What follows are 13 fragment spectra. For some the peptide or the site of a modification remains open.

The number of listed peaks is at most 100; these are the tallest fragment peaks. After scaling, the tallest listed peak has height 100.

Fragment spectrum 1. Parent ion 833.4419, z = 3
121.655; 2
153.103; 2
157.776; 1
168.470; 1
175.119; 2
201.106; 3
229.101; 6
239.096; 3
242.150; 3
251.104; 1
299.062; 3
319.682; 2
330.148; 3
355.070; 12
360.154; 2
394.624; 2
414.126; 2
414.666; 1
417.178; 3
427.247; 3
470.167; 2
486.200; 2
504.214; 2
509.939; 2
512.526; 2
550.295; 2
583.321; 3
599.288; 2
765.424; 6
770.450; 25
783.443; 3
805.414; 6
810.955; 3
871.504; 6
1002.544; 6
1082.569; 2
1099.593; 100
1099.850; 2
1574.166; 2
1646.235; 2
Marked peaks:
175.119  y1 +R
770.450  y7
871.504  y8 +T
1002.544  y9 +M
1099.593  y10 +P
550.295  y10^2
242.150  b2 +LQ
583.321  b5 +QNV
783.443  b7 +SL
427.247  y8-H2O^2
1082.569  y10-NH3
765.424  b7-H2O
201.106  internal PM-CO
229.101  internal PM
330.148  internal PMT
360.154  internal PFN(+0.98)
417.178  internal PFN(+0.98)G
Call: LQQNVSLPFN(+0.98)GSIPMTPSLIGQR
Est. probability: 90%

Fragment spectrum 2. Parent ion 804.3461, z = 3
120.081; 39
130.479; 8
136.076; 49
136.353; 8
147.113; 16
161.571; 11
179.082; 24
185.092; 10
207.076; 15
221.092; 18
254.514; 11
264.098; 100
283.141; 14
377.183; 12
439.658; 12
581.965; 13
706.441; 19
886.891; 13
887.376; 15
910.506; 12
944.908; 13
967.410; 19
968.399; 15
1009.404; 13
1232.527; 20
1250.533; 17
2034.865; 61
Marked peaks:
147.113  y1 +K
967.410  y9
1232.527  y11 +HQ
886.891  y15^2
2034.865  y17 +FD
207.076  b1 +(+43.01)-Y
264.098  b2 +G
377.183  b3 +L
1009.404  y17-NH3^2
179.082  a1
120.081  imm. F
136.076  imm. Y
Call: (+43.01)-YGLFDFEYTHQC(+57.02)QGTSEASK
Est. probability: 40%

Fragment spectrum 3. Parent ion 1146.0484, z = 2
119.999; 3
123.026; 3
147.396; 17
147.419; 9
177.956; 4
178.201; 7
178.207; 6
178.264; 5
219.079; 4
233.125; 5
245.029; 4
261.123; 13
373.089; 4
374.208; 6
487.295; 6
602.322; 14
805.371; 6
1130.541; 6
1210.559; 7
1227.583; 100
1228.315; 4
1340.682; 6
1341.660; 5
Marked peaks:
805.371  y7
1130.541  y10 +PLD
1227.583  y11 +P
1340.682  y12 +L
219.079  b2 +SM
1210.559  y11-NH3
261.123  internal PY
374.208  internal PYL
487.295  internal PYLL
602.322  internal PYLLD
Call: SMMPYLLDLPPLDNN(+0.98)DNTVK
Est. probability: 30%
Alternative assignments: SMMPYLLDLPPLDN(+0.98)NDNTVK (30%); SMMPYLLDLPPLDNNDN(+0.98)TVK (30%)
The peaks do not settle the modification site.

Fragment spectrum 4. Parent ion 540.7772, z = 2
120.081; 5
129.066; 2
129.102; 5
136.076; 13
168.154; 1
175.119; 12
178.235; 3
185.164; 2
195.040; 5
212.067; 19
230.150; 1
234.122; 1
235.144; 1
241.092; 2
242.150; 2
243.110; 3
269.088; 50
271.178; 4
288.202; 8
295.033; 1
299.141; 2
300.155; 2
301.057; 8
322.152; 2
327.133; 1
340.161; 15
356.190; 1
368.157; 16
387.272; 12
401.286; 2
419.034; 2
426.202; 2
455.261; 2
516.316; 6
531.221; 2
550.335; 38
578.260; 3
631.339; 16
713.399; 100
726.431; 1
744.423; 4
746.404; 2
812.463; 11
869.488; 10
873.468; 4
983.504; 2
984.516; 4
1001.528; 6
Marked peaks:
175.119  y1 +R
288.202  y2 +L
387.272  y3 +V
550.335  y4 +Y
713.399  y5 +Y
812.463  y6 +V
869.488  y7 +G
212.067  b2 +N(-17.03)N
269.088  b3 +G
368.157  b4 +V
531.221  b5 +Y
271.178  y2-NH3
195.040  b2-NH3
241.092  a3
340.161  a4
299.141  internal YY-CO
327.133  internal YY
426.202  internal VYY
136.076  imm. Y
Call: N(-17.03)NGVYYVLR
Est. probability: 35%
Alternative assignments: NN(-17.03)GVYYVLR (35%)
The peaks do not settle the modification site.

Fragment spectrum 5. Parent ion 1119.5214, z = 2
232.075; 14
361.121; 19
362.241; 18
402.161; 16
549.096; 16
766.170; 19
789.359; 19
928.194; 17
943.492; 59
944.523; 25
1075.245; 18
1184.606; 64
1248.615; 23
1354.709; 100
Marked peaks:
943.492  y7
1248.615  y10 +SAM(+15.99)
232.075  b2 +C(+57.02)A
361.121  b3 +E
1184.606  y10-CH4SO
1354.709  y12-CH4SO
Call: C(+57.02)AETASAQGISAM(+15.99)PTFIFYR at M+1
Est. probability: 60%

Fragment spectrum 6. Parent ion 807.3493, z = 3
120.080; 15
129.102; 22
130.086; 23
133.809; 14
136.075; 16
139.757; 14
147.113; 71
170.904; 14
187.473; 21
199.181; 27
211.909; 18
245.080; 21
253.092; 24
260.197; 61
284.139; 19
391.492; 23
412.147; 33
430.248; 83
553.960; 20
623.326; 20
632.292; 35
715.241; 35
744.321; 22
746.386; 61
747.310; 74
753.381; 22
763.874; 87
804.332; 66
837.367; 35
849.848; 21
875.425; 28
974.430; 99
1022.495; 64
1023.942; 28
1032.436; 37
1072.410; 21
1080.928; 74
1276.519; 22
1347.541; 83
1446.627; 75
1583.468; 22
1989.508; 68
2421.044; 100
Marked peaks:
147.113  y1 +K
260.197  y2 +L
837.367  y7
974.430  y8 +H
632.292  b5
747.310  b6 +N(+0.98)
804.332  b7 +G
1032.436  b9 +ID
1276.519  b11 +ED
1347.541  b12 +A
1446.627  b13 +V
849.848  b15^2 +HD
1080.928  b19^2
129.102  y1-H2O
130.086  y1-NH3
1072.410  b19-NH3^2
253.092  internal HD
Call: RNMTEN(+0.98)GIDEDAVHDTMDDLK
Est. probability: 98%

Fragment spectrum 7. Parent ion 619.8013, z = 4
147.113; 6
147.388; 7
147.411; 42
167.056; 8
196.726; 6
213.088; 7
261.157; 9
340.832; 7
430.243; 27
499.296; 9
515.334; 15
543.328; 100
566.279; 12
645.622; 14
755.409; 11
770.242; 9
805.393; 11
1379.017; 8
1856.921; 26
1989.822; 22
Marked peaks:
147.113  y1 +K
261.157  y2 +N
430.243  b4
543.328  b5 +L
755.409  b7 +PD
805.393  b14-H2O^2
515.334  a5
213.088  internal PD
Call: RATTLPDQLENNHHESN(+0.98)GTVNK
Est. probability: 40%
Alternative assignments: RATTLPDQLENN(+0.98)HHESNGTVNK (10%); RATTLPDQLEN(+0.98)NHHESNGTVNK (10%)

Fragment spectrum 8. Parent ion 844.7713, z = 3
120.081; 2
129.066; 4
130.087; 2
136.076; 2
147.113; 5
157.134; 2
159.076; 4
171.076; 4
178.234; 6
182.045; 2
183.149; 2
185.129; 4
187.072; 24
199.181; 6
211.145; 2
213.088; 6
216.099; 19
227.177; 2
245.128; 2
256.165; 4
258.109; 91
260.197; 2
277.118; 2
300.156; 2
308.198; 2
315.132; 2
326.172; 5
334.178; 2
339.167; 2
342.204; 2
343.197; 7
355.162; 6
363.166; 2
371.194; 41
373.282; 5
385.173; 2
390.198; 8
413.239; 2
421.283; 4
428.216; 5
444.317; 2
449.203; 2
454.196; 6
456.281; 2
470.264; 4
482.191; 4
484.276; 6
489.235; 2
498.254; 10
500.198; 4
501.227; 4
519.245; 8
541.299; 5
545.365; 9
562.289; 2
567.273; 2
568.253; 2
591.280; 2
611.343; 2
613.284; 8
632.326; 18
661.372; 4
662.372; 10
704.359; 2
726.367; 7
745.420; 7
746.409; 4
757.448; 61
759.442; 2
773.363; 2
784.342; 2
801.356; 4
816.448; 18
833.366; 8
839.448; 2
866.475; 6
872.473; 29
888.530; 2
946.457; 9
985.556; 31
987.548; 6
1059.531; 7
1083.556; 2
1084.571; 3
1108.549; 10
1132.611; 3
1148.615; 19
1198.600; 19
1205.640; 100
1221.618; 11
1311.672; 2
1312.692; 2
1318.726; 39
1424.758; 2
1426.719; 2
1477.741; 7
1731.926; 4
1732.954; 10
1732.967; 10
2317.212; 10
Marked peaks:
147.113  y1 +K
390.198  y3 +NE
519.245  y4 +E
632.326  y5 +L
745.420  y6 +I
816.448  y7 +A
1083.556  y10 +N(-17.03)GL
1198.600  y11 +D
1311.672  y12 +I
1424.758  y13 +L
1731.926  y16 +PPI
866.475  y16^2
2317.212  y21
216.099  b2 +TN
363.166  b3 +F
801.356  b7
1108.549  b10 +PPI
1221.618  b11 +L
130.087  y1-NH3
501.227  y4-H2O
591.280  y11-NH3^2
704.359  y13-NH3^2
489.235  b9-H2O^2
773.363  a7
120.081  imm. F
Call: TNFEATHPPILIDN(-17.03)GLAILENEK
Est. probability: 70%

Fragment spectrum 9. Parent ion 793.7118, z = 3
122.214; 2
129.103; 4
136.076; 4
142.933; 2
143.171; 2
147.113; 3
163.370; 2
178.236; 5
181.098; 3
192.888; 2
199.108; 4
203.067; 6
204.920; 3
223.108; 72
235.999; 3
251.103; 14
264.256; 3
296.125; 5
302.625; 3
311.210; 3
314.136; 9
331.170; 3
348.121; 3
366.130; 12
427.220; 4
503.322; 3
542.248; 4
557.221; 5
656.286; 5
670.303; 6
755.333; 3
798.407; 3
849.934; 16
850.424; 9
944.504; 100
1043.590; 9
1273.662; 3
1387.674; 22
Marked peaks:
147.113  y1 +K
503.322  y4 +DIK
944.504  y8
1387.674  y12
849.934  y15^2 +PTI
251.103  b2 +SY
366.130  b3 +D
129.103  y1-H2O
348.121  b3-H2O
223.108  a2
181.098  internal PT-H2O
199.108  internal PT
203.067  internal DS
296.125  internal DPT-H2O
314.136  internal DPT
427.220  internal IDPT
542.248  internal PTIDD
557.221  internal PTQN(+0.98)D
656.286  internal PTIDDN
670.303  internal PTQN(+0.98)DI
136.076  imm. Y
Call: SYDSIDPTIDDNVPTQN(+0.98)DIKK
Est. probability: 80%
Alternative assignments: SYDSIDPTIDDNVPTQ(+0.98)NDIKK (5%)
The peaks do not settle the modification site.

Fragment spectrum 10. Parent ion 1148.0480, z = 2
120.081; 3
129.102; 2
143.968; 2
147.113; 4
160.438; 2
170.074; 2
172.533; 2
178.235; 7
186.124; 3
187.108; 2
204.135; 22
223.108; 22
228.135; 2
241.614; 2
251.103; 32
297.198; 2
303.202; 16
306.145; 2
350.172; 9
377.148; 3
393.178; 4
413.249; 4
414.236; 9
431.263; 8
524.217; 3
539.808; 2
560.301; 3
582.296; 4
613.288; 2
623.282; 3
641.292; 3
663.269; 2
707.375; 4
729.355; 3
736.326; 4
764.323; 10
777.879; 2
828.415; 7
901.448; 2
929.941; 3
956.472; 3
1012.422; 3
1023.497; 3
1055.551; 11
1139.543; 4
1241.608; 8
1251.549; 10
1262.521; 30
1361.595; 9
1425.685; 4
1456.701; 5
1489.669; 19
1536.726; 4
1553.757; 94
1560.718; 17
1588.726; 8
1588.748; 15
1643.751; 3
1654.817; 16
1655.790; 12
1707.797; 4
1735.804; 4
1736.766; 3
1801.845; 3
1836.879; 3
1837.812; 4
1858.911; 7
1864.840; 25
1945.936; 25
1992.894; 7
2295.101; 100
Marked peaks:
147.113  y1 +K
204.135  y2 +G
303.202  y3 +V
431.263  y4 +Q
560.301  y5 +E
707.375  y6 +F
1241.608  y11
1456.701  y13 +SQ
1553.757  y14 +P
1654.817  y15 +T
1801.845  y16 +F
901.448  y16^2
1858.911  y17 +G
929.941  y17^2
1945.936  y18 +S
251.103  b2 +SY
350.172  b3 +V
641.292  b6 +SGF
1262.521  b12
1361.595  b13 +V
1489.669  b14 +Q
1588.726  b15 +V
1735.804  b16 +F
1864.840  b17 +E
1992.894  b18 +Q
129.102  y1-H2O
186.124  y2-H2O
187.108  y2-NH3
413.249  y4-H2O
414.236  y4-NH3
1536.726  y14-NH3
623.282  b6-H2O
223.108  a2
1707.797  a16
1139.543  precursor-NH3^2
2295.101  precursor
228.135  internal VQ
306.145  internal GFT
393.178  internal SGFT
120.081  imm. F
Call: SYVSGFTPSQADVQVFEQVGK plus a sodium ion in place of a proton (+21.982 Da), site not determined
Est. probability: 90%

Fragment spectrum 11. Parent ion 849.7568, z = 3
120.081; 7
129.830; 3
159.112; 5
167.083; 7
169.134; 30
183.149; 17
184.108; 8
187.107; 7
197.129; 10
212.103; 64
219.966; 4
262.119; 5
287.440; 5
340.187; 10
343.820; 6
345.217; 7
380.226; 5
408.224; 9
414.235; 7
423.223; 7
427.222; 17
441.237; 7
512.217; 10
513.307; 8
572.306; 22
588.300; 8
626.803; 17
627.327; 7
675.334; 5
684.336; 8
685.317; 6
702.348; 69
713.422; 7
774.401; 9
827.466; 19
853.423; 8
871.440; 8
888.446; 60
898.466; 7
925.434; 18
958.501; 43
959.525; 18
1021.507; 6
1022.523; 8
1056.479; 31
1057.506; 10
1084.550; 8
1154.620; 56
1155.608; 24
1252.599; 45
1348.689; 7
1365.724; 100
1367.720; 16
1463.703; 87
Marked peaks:
345.217  y3 +PTK
512.217  y4 +S(+79.97)
925.434  y8
1056.479  y9 +M
1252.599  y11 +PV
626.803  y11^2
1463.703  y13 +PN
187.107  b2 +VS
627.327  b6
774.401  b7 +F
888.446  b8 +N
1084.550  b10 +PV
414.235  y4-H3PO4
513.307  y5-H3PO4
713.422  y7-H3PO4
827.466  y8-H3PO4
958.501  y9-H3PO4
1154.620  y11-H3PO4
1365.724  y13-H3PO4
159.112  a2
169.134  internal PV-CO
184.108  internal NP-CO
197.129  internal PV
212.103  internal NP
262.119  internal FN
340.187  internal PIE
408.224  internal NPVP
441.237  internal PIET
588.300  internal PIETF
702.348  internal PIETFN
120.081  imm. F
Call: VSPIETFNPVPNPVMNSLVS(+79.97)PTK
Est. probability: 95%

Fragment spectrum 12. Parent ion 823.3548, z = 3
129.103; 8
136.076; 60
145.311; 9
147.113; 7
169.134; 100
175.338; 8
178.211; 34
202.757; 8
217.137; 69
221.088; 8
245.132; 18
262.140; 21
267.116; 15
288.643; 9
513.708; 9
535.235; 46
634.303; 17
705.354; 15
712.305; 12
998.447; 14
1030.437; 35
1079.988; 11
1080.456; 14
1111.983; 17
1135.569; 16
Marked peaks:
147.113  y1 +K
262.140  y2 +D
535.235  y5 +GTD
634.303  y6 +V
245.132  b2 +LM
129.103  y1-H2O
1135.569  y11-CH4SO
217.137  a2
136.076  imm. Y
Call: LMYGDSC(+57.02)MTHAM(+15.99)VFTAVGTDDK at M+2
Est. probability: 65%
Alternative assignments: LMYGDSC(+57.02)M(+15.99)THAMVFTAVGTDDK at M+2 (25%)
The peaks do not settle the modification site.

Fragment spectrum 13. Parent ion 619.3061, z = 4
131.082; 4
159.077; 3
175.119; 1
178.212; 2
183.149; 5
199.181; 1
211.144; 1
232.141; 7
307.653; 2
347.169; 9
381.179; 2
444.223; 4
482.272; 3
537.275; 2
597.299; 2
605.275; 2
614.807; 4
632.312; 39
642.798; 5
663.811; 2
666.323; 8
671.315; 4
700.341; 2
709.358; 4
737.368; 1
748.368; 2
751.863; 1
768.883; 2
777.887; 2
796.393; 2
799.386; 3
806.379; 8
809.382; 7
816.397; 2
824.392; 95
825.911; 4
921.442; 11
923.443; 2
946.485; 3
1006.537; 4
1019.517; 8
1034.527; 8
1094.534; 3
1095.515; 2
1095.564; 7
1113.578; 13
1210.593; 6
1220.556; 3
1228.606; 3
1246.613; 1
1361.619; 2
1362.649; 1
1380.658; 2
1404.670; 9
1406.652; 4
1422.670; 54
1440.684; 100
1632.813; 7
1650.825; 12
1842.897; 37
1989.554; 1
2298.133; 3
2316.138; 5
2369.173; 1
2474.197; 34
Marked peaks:
175.119  y1 +R
232.141  y2 +G
347.169  y3 +N(+0.98)
632.312  y5 +ER
1113.578  y9
1228.606  y10 +D
614.807  y10^2
1440.684  y12 +PD
1650.825  y14 +PL
825.911  y14^2
2316.138  y20
796.393  y21^3 +A
159.077  b2 +SA
444.223  b4 +ER
709.358  b7 +PPA
824.392  b8 +D
921.442  b9 +P
1034.527  b10 +L
1246.613  b12 +PD
1361.619  b13 +D
1842.897  b17
748.368  b20^3 +ERN(+0.98)
307.653  y5-H2O^2
1095.564  y9-H2O
1210.593  y10-H2O
663.811  y11-NH3^2
1422.670  y12-H2O
768.883  y13-NH3^2
1632.813  y14-H2O
2298.133  y20-H2O
2369.173  y21-H2O
806.379  b8-H2O
777.887  b15-NH3^2
131.082  a2
1006.537  a10
2474.197  precursor
183.149  internal PL-CO
211.144  internal PL
381.179  internal PPAD
482.272  internal DLPR
Call: SAERPPADPLPDDLPRDERN(+0.98)GR
Est. probability: 99%

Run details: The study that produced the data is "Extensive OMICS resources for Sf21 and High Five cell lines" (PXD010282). Species listed for the study: Spodoptera frugiperda and Trichoplusia ni. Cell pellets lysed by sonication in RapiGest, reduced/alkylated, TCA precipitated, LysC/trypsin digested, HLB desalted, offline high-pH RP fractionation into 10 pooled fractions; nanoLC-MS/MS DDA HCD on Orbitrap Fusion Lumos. Proteins were subjected to digestion with trypsin. Where isotope peaks gave a fragment's charge, it was converted to its singly charged m/z.